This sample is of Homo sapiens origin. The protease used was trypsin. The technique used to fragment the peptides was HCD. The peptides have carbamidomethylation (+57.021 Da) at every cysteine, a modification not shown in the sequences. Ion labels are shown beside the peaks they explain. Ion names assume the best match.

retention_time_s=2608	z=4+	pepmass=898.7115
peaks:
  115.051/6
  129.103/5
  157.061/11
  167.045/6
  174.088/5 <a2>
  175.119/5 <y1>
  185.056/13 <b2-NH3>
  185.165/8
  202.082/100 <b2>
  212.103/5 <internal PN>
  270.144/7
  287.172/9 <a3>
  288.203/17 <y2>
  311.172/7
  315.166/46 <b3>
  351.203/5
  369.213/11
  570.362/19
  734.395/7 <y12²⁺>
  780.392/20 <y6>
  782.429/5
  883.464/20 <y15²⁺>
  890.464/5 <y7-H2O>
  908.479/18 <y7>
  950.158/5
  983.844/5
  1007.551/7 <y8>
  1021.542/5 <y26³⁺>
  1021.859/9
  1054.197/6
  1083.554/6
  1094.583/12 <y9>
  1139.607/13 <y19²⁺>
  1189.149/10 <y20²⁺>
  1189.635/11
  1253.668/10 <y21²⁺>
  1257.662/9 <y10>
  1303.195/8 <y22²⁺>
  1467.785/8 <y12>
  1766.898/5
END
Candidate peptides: {"SNLVDNTNQVEVLQRDPNSPLYSVKSFEELR selected as M+1": "highly likely, 90%"}
Chemical formula: C155H248N44O54
Order not shown by the fragments: S1-N2, V4-D5, N6-Q9, L13-D16, P17-S19, P20-L21, S26-E29